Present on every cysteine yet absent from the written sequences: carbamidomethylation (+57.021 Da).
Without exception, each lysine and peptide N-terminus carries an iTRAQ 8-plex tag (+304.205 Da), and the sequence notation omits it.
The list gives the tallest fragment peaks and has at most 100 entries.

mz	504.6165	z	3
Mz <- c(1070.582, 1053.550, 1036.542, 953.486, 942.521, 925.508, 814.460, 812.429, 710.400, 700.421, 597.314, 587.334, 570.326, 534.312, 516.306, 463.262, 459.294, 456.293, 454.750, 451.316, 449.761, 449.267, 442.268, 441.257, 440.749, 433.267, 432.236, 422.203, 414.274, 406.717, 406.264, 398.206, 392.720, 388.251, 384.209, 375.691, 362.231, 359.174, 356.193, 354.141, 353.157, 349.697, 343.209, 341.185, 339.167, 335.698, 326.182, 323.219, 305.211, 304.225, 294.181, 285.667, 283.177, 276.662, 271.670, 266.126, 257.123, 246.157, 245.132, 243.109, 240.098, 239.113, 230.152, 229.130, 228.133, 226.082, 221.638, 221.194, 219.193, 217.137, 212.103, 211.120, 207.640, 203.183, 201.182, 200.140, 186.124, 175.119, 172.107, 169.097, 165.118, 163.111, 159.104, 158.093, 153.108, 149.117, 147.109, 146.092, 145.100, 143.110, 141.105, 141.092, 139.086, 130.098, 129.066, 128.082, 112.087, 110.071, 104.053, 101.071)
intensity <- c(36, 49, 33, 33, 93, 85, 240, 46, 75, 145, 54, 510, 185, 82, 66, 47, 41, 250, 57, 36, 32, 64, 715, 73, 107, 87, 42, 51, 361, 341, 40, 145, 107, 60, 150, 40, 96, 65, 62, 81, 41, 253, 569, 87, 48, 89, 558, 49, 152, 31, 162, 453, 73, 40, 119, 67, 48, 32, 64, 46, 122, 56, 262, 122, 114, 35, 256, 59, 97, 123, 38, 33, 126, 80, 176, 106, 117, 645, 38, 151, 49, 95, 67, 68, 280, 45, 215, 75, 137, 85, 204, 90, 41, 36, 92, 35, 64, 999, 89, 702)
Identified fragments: {"y1 +R": 175.119, "y2 +A": 246.157, "y3 +P": 343.209, "y3²⁺": 172.107, "y4 +I": 456.293, "y5 +M": 587.334, "y6 +I": 700.421, "y7 +N": 814.460, "y8 +Q": 942.521, "y9 +Q": 1070.582, "b1 +H": 442.268, "b1²⁺": 221.638, "b2 +Q": 570.326, "b2²⁺": 285.667, "b3²⁺ +Q": 349.697, "b4 +N": 812.429, "b4²⁺": 406.717, "b5 +I": 925.508, "b5²⁺": 463.262, "y1-NH3": 158.093, "y2-NH3": 229.130, "y3-NH3": 326.182, "y9-NH3": 1053.550, "b2-H2O²⁺": 276.662, "b3-NH3²⁺": 341.185, "b4-NH3²⁺": 398.206, "b5-NH3²⁺": 454.750, "a1": 414.274, "PA internal": 169.097, "NI-CO internal": 200.140, "IM-CO internal": 217.137, "NI internal": 228.133, "QN internal": 243.109, "IM internal": 245.132, "QQ internal": 257.123, "QNI internal": 356.193, "NIM internal": 359.174, "imm. Q": 101.071, "imm. M": 104.053, "imm. H": 110.071, "imm. R-NH3": 112.087, "tag ion": 305.211}
Putative peptide: HQQNIMIPAR (99%)
Explained intensity: 65%
Bonds covered: 9 of 9
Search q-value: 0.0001
Protein: Complement C3 (C3, A0A452DX18)
Residues: 883-892
Measured neutral mass: 1510.828 Da
Residues whose order the peaks leave open: none

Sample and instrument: Biological source: Capra hircus. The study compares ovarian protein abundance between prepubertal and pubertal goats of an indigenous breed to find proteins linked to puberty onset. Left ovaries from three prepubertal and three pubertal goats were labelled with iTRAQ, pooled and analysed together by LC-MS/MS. Experimental condition: strain: Anhui white goat; material: ovary; itraq mix: prepubertal and pubertal ovaries. Digestion of the proteins employed trypsin. Mass spectrometer used: Q Exactive HF.